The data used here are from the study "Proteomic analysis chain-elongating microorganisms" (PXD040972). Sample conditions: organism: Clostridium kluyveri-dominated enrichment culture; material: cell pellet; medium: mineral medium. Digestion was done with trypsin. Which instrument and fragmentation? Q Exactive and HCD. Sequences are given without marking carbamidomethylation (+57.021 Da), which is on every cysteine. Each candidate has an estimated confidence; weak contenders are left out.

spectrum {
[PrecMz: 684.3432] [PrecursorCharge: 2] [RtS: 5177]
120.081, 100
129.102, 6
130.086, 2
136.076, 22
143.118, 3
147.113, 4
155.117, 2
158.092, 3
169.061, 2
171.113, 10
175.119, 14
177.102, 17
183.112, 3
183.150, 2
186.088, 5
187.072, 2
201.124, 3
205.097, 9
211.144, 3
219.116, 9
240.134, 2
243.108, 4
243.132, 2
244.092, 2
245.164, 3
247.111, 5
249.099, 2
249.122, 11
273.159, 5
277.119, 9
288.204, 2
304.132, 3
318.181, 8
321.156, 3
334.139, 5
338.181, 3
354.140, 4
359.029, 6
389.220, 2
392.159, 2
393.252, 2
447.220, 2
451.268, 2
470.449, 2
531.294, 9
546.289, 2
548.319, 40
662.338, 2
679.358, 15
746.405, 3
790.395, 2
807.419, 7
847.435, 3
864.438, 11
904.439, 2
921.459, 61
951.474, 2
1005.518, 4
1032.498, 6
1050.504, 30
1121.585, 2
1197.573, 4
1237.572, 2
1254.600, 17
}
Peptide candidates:
1) IGFEGGQMPLYR 0.99
Modified residues: none
Chemical formula: C62H94N16O17S
Calculated mass: 1366.6704 Da
Observed mass: 1366.672 Da
Labelled peaks:
y(1)	175.119
y(2)	338.181
y(3)	451.268
y(4)	548.319
y(5)	679.358
y(6)	807.419
y(7)	864.438
y(8)	921.459
y(9)	1050.504
y(10)	1197.573
y(11)	1254.600
b(2)	171.113
b(3)	318.181
b(4)	447.220
y(1)-NH3	158.092
y(2)-NH3	321.156
y(4)-NH3	531.294
y(5)-NH3	662.338
y(6)-NH3	790.395
y(8)-NH3	904.439
y(9)-H2O	1032.498
y(11)-NH3	1237.572
a(2)	143.118
EG-H2O internal	169.061
GF-CO internal	177.102
PL-CO internal	183.150
GQ internal	186.088
EG internal	187.072
GF internal	205.097
PL internal	211.144
GGQ internal	243.108
EGG internal	244.092
FE-CO internal	249.122
FE internal	277.119
GFE internal	334.139
immonium F	120.081
immonium Y	136.076